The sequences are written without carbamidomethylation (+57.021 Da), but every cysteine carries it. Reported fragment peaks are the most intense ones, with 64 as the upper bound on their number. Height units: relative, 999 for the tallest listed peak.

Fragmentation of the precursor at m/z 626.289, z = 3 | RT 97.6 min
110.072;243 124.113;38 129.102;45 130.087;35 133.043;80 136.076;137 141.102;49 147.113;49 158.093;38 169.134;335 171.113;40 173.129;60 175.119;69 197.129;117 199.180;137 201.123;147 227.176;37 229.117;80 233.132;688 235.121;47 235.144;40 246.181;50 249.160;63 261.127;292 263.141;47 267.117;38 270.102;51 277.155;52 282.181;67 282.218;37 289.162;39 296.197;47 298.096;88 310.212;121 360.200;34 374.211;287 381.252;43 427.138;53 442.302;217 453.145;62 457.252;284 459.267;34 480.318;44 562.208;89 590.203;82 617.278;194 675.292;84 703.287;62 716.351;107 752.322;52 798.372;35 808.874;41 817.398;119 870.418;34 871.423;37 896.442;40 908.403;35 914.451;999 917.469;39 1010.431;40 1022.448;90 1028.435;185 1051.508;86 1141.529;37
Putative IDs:
1. M(ox)LLYECHPTVCPAGGR - 0.99
Formula: C79H125N23O24S3; Matched intensity: 70%; Bonds covered: 11 of 15; Protein: Histone-lysine N-methyltransferase, H3 lysine-36 specific (NSD1, Q96L73); Species: Homo sapiens; Neutral mass: 1875.845 Da
Identified fragments: 110.072 Imm-H, 133.043 Imm-C(cam), 136.076 Imm-Y, 158.093 y1-NH3, 173.129 internal TV-CO, 175.119 y1, 197.129 b2-CH4SO, 199.180 internal LL-CO, 201.123 internal TV, 227.176 internal LL, 233.132 a2, 235.121 internal HP, 249.160 internal LY-CO, 261.127 b2, 270.102 internal CH-CO, 277.155 internal LY, 289.162 y3, 298.096 internal CH, 310.212 b3-CH4SO, 360.200 y4, 374.211 b3, 427.138 internal ECH, 453.145 internal YEC, 457.252 y5, 590.203 internal YECH, 617.278 y6, 716.351 y7, 752.322 y13^2, 808.874 y14^2, 817.398 y8, 896.442 y9-H2O, 914.451 y9, 1051.508 y10

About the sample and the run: Taxonomy: Homo sapiens. Conditions of this sample: strain: HEK293T; material: cells; method: Q Exactive, data-dependent MS/MS. The digesting enzyme was trypsin. The experiment used HCD for fragmentation.